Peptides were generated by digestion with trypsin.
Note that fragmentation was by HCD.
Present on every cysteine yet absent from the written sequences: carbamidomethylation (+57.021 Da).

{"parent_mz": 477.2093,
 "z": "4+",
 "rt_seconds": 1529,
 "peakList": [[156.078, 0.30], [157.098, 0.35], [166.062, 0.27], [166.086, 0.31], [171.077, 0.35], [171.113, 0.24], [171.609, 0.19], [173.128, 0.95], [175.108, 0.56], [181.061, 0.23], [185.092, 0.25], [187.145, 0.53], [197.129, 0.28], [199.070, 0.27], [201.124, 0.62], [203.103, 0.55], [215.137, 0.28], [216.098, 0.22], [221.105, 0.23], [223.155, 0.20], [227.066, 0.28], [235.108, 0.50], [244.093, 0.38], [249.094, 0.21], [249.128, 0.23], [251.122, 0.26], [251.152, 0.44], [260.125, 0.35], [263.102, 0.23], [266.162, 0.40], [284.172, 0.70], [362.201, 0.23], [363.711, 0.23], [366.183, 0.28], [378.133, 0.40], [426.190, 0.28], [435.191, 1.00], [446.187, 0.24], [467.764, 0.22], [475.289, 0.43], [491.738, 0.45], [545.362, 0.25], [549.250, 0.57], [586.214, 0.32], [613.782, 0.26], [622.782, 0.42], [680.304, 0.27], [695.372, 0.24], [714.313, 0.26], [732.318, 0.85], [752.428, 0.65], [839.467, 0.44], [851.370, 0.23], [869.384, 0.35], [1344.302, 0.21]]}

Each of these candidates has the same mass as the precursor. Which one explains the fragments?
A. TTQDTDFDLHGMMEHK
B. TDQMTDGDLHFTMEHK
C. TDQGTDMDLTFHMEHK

A fits best.

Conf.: 0.99
Marked peaks:
435.19	y7++
732.32	y6
284.17	y2
549.25	y9++
175.11	a2
203.10	b2
491.74	y8++
622.78	y10++
266.16	y2-H2O
378.13	int DFD
869.38	y7
426.19	y7-H2O++
680.30	y11++
714.31	y6-H2O
613.78	y10-H2O++
185.09	b2-H2O
446.19	b4
851.37	y7-H2O